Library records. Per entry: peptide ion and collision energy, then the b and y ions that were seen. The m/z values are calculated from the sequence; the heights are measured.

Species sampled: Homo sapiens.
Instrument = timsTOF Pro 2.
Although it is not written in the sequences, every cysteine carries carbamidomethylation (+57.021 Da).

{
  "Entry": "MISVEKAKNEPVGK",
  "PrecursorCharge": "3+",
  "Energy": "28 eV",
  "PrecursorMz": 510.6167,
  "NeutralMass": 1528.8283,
  "data": [[332.164, 114, "b3"], [400.255, 530, "y4"], [444.255, 189, "b8^2+"], [485.788, 447, "y9^2+"], [501.276, 250, "b9^2+"], [529.298, 83, "y5"], [550.309, 386, "y10^2+"], [599.843, 363, "y11^2+"], [643.341, 462, "y6"], [643.359, 999, "y12^2+"], [692.369, 83, "b13^2+"], [699.901, 272, "y13^2+"], [759.407, 76, "b7"], [771.436, 220, "y7"], [842.473, 220, "y8"], [970.568, 545, "y9"], [1099.611, 295, "y10"]]
}

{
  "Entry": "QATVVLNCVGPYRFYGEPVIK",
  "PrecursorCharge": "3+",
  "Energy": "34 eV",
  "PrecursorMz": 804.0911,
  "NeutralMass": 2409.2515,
  "data": [[456.318, 233, "y4"], [476.761, 511, "y8^2+"], [713.380, 655, "y12^2+"], [726.414, 155, "b7"], [762.914, 644, "y13^2+"], [803.414, 433, "b14^2+"], [805.445, 122, "y7"], [842.929, 322, "y14^2+"], [899.951, 788, "y15^2+"], [956.493, 999, "y16^2+"], [1006.027, 233, "y17^2+"], [1055.561, 311, "y18^2+"], [1106.085, 111, "y19^2+"], [1132.580, 533, "b20^2+"]]
}

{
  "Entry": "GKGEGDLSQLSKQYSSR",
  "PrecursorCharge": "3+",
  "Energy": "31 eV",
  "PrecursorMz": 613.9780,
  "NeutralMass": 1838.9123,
  "data": [[372.188, 599, "b4"], [512.246, 866, "y4"], [544.236, 311, "b6"], [592.307, 477, "y10^2+"], [640.305, 144, "y5"], [799.394, 999, "y14^2+"], [827.905, 122, "y15^2+"], [855.432, 566, "y7"], [968.516, 278, "y8"], [1183.607, 122, "y10"]]
}

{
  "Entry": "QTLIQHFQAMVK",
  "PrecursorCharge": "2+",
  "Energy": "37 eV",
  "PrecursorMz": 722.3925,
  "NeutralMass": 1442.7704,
  "data": [[230.114, 288, "b2"], [343.198, 391, "b3"], [377.222, 999, "y3"], [448.259, 124, "y4"], [456.282, 556, "b4"], [576.317, 309, "y5"], [723.386, 814, "y6"], [860.445, 113, "y7"], [988.503, 433, "y8"], [1101.587, 381, "y9"], [1198.604, 113, "b10"], [1297.672, 113, "b11"]]
}

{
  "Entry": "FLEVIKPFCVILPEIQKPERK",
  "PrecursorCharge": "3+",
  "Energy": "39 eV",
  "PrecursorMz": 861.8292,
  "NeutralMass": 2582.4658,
  "data": [[261.160, 397, "b2"], [390.202, 301, "b3"], [449.777, 876, "y7^2+"], [489.271, 712, "b4"], [529.309, 821, "y4"], [562.825, 725, "y9^2+"], [567.804, 944, "b9^2+"], [602.355, 848, "b5"], [617.339, 301, "b10^2+"], [619.367, 876, "y10^2+"], [657.404, 465, "y5"], [673.881, 301, "b11^2+"], [675.909, 315, "y11^2+"], [725.443, 465, "y12^2+"], [730.423, 684, "b12^2+"], [730.450, 342, "b6"], [785.463, 301, "y6"], [805.458, 602, "y13^2+"], [898.547, 342, "y7"], [927.519, 821, "y15^2+"], [991.566, 739, "y16^2+"], [1027.589, 178, "y8"], [1048.108, 397, "y17^2+"], [1124.642, 616, "y9"], [1134.602, 287, "b9"], [1162.164, 903, "y19^2+"], [1233.670, 999, "b10"], [1237.726, 547, "y10"], [1346.754, 329, "b11"], [1350.810, 383, "y11"], [1459.838, 452, "b12"], [1685.933, 410, "b14"]]
}

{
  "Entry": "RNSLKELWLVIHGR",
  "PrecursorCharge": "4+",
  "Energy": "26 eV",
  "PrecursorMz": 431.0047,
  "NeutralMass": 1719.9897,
  "data": [[241.645, 554, "y4^2+"], [358.183, 621, "b3"], [369.199, 999, "y3"], [421.248, 675, "b7^2+"], [471.267, 175, "b4"], [482.283, 540, "y4"], [514.288, 162, "b8^2+"], [581.352, 162, "y5"], [599.362, 419, "b5"], [694.436, 446, "y6"], [728.405, 405, "b6"], [880.515, 270, "y7"], [993.599, 580, "y8"]]
}

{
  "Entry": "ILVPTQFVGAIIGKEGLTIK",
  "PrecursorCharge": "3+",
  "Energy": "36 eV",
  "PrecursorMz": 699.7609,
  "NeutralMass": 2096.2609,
  "data": [[326.244, 714, "b3"], [361.245, 803, "y3"], [479.800, 232, "y9^2+"], [536.342, 392, "y10^2+"], [600.372, 392, "y12^2+"], [649.906, 731, "y13^2+"], [660.393, 696, "y6"], [723.440, 838, "y14^2+"], [787.469, 785, "y15^2+"], [837.993, 410, "y16^2+"], [845.509, 910, "y8"], [886.519, 999, "y17^2+"], [958.593, 571, "y9"], [992.596, 428, "y19^2+"], [1071.677, 214, "y10"], [1142.714, 178, "y11"], [1199.736, 375, "y12"], [1298.804, 375, "y13"], [1674.979, 196, "y16"]]
}

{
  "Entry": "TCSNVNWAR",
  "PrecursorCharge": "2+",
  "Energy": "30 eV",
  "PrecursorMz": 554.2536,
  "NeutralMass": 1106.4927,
  "data": [[246.156, 66, "y2"], [262.086, 129, "b2"], [349.118, 83, "b3"], [432.235, 479, "y3"], [463.161, 190, "b4"], [546.278, 487, "y4"], [562.229, 30, "b5"], [645.347, 105, "y5"], [759.390, 143, "y6"], [846.422, 999, "y7"], [1006.452, 121, "y8"]]
}

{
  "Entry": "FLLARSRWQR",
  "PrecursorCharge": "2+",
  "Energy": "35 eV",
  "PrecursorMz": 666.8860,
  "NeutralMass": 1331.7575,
  "data": [[261.160, 440, "b2"], [374.244, 133, "b3"], [601.382, 426, "b5"], [732.390, 413, "y5"], [888.491, 559, "y6"], [959.528, 999, "y7"], [1072.612, 626, "y8"], [1158.653, 333, "b9"]]
}

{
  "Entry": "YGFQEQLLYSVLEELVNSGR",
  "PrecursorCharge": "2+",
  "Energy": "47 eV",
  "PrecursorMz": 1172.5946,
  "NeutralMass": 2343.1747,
  "data": [[433.215, 178, "y4"], [532.284, 606, "y5"], [753.320, 999, "b6"], [866.404, 839, "b7"], [903.453, 196, "y8"], [1115.605, 178, "y10"], [1202.638, 749, "y11"], [1229.584, 232, "b10"], [1478.785, 714, "y13"], [1591.869, 196, "y14"]]
}

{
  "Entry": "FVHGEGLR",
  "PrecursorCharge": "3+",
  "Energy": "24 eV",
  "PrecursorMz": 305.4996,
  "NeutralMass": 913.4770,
  "data": [[288.203, 247, "y2"], [334.677, 354, "y6^2+"], [345.224, 107, "y3"], [474.267, 999, "y4"], [531.289, 644, "y5"], [668.347, 107, "y6"]]
}

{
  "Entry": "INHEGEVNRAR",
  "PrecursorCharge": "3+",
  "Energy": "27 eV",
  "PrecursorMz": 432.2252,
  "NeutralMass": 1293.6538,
  "data": [[175.119, 104, "y1"], [401.220, 999, "y7^2+"], [465.741, 416, "y8^2+"], [534.271, 364, "y9^2+"], [591.292, 552, "y10^2+"], [779.368, 552, "b7"]]
}